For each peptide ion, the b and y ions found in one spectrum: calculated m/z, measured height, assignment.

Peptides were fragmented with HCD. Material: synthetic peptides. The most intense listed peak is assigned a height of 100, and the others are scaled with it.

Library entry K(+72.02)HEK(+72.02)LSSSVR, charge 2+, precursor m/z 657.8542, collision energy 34
```text
• (175.119, 23) = y1
• (338.182, 73) = b2
• (361.219, 4) = y3
• (434.232, 3) = b6^2+
• (448.251, 7) = y4
• (467.225, 16) = b3
• (535.283, 21) = y5
• (557.796, 67) = y9^2+
• (648.367, 21) = y6
• (667.341, 13) = b4
• (780.425, 4) = b5
• (848.484, 37) = y7
• (977.526, 100) = y8
• (1114.585, 9) = y9
```

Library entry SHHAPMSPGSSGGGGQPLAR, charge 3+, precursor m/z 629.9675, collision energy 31
```text
• (175.119, 100) = y1
• (225.098, 3) = b2
• (228.650, 1) = y4^2+
• (246.156, 1) = y2
• (265.627, 1) = b5^2+
• (331.147, 1) = b6^2+
• (359.240, 1) = y3
• (362.157, 3) = b3
• (374.663, 1) = b7^2+
• (406.722, 1) = y9^2+
• (423.190, 1) = b8^2+
• (433.194, 8) = b4
• (450.238, 1) = y10^2+
• (451.701, 1) = b9^2+
• (456.293, 8) = y4
• (495.217, 1) = b10^2+
• (538.733, 1) = b11^2+
• (567.243, 1) = b12^2+
• (570.791, 6) = y13^2+
• (584.352, 1) = y5
• (595.754, 1) = b13^2+
• (614.307, 1) = y14^2+
• (641.373, 1) = y6
• (652.775, 1) = b15^2+
• (661.287, 3) = b6
• (698.394, 3) = y7
• (716.805, 1) = b16^2+
• (728.354, 1) = y16^2+
• (748.320, 2) = b7
• (755.416, 4) = y8
• (765.331, 1) = b17^2+
• (812.437, 6) = y9
• (899.469, 3) = y10
• (902.394, 1) = b9
• (986.501, 1) = y11
• (989.426, 1) = b10
• (1043.523, 2) = y12
• (1133.479, 1) = b12
• (1140.576, 1) = y13
• (1247.522, 1) = b14
• (1432.602, 1) = b16
```

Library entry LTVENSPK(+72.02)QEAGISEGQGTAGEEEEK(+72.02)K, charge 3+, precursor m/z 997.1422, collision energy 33
```text
• (147.113, 14) = y1
• (347.229, 51) = y2
• (644.325, 22) = b6
• (734.357, 29) = y5
• (920.421, 100) = y7
• (941.494, 26) = b8
• (991.458, 45) = y8
• (1149.527, 77) = y10
• (1334.607, 24) = y12
```

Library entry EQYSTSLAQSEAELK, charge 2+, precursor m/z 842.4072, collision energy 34
```text
• (147.113, 18) = y1
• (258.108, 99) = b2
• (260.197, 26) = y2
• (389.239, 11) = y3
• (421.172, 12) = b3
• (460.277, 38) = y4
• (589.319, 19) = y5
• (676.351, 51) = y6
• (804.410, 38) = y7
• (875.447, 100) = y8
• (988.531, 47) = y9
• (1075.563, 80) = y10
• (1176.611, 57) = y11
• (1263.643, 70) = y12
• (1426.706, 51) = y13
```

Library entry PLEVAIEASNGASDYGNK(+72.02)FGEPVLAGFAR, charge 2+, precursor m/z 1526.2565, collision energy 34
```text
• (175.119, 22) = y1
• (211.144, 44) = b2
• (340.187, 100) = b3
• (393.224, 11) = y3
• (439.255, 42) = b4
• (450.246, 32) = y4
• (510.292, 56) = b5
• (521.283, 22) = y5
• (634.367, 26) = y6
• (752.419, 14) = b7
• (830.488, 86) = y8
• (959.531, 14) = y9
• (1016.552, 20) = y10
• (1163.621, 19) = y11
• (1534.801, 24) = y14
• (1697.865, 22) = y15
```